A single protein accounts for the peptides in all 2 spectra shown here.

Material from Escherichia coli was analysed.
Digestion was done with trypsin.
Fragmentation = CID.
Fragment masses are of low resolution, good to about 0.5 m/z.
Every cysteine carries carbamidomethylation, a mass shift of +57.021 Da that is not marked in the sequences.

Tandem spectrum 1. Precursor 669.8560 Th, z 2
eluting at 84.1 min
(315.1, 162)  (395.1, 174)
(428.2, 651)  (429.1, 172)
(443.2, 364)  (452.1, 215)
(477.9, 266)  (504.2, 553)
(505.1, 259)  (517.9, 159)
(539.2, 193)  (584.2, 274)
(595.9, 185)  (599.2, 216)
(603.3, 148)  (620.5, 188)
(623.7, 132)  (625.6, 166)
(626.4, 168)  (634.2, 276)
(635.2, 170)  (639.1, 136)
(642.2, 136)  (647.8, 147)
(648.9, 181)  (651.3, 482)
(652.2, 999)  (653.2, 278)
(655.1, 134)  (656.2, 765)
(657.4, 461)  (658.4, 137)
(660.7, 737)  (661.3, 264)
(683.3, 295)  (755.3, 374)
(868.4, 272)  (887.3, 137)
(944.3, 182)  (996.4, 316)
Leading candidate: GDAVQLVGFGTFK - 99%
Fragment assignments:
(315.1, 162)[a4]  (395.1, 174)[y3]
(428.2, 651)[unknown]  (429.1, 172)[unknown]
(443.2, 364)[unknown]  (452.1, 215)[y4]
(477.9, 266)[unknown]  (504.2, 553)[unknown]
(505.1, 259)[unknown]  (517.9, 159)[unknown]
(539.2, 193)[unknown]  (584.2, 274)[b6]
(595.9, 185)[unknown]  (599.2, 216)[y5]
(603.3, 148)[unknown]  (620.5, 188)[unknown]
(623.7, 132)[unknown]  (625.6, 166)[unknown]
(626.4, 168)[unknown]  (634.2, 276)[unknown]
(635.2, 170)[unknown]  (639.1, 136)[unknown]
(642.2, 136)[unknown]  (647.8, 147)[unknown]
(648.9, 181)[unknown]  (651.3, 482)[unknown]
(652.2, 999)[unknown]  (653.2, 278)[unknown]
(655.1, 134)[unknown]  (656.2, 765)[y6]
(657.4, 461)[unknown]  (658.4, 137)[unknown]
(660.7, 737)[p-18(2+)]  (661.3, 264)[unknown]
(683.3, 295)[b7]  (755.3, 374)[y7]
(868.4, 272)[y8]  (887.3, 137)[b9]
(944.3, 182)[b10]  (996.4, 316)[y9]

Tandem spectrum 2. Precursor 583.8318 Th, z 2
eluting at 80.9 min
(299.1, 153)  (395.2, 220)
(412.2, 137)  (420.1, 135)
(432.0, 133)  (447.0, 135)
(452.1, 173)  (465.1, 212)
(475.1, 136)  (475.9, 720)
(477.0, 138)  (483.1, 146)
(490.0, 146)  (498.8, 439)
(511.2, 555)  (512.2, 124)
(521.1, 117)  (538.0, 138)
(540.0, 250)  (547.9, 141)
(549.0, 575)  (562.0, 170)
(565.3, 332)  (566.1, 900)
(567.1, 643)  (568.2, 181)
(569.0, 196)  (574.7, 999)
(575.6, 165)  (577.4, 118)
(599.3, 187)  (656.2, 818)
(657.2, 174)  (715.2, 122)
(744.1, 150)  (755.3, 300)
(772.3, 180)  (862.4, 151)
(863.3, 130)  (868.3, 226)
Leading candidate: AVQLVGFGTFK - 99%
Fragment assignments:
(299.1, 153)[b3]  (395.2, 220)[y3 or b4-17]
(412.2, 137)[b4]  (420.1, 135)[unknown]
(432.0, 133)[unknown]  (447.0, 135)[unknown]
(452.1, 173)[y4]  (465.1, 212)[unknown]
(475.1, 136)[unknown]  (475.9, 720)[unknown]
(477.0, 138)[unknown]  (483.1, 146)[unknown]
(490.0, 146)[unknown]  (498.8, 439)[y9(2+)]
(511.2, 555)[b5]  (512.2, 124)[b5+i]
(521.1, 117)[unknown]  (538.0, 138)[unknown]
(540.0, 250)[unknown]  (547.9, 141)[unknown]
(549.0, 575)[unknown]  (562.0, 170)[unknown]
(565.3, 332)[unknown]  (566.1, 900)[unknown]
(567.1, 643)[unknown]  (568.2, 181)[unknown]
(569.0, 196)[unknown]  (574.7, 999)[p-18(2+)]
(575.6, 165)[unknown]  (577.4, 118)[unknown]
(599.3, 187)[y5]  (656.2, 818)[y6]
(657.2, 174)[y6+i]  (715.2, 122)[b7]
(744.1, 150)[unknown]  (755.3, 300)[y7]
(772.3, 180)[b8]  (862.4, 151)[unknown]
(863.3, 130)[unknown]  (868.3, 226)[y8]

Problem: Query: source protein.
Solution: DNA-binding protein HU-alpha (hupA, P0ACF2).

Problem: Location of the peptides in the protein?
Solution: GDAVQLVGFGTFK (39-51), AVQLVGFGTFK (41-51).

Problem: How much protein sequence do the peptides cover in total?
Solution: A total of 13 of 90 residues (14%).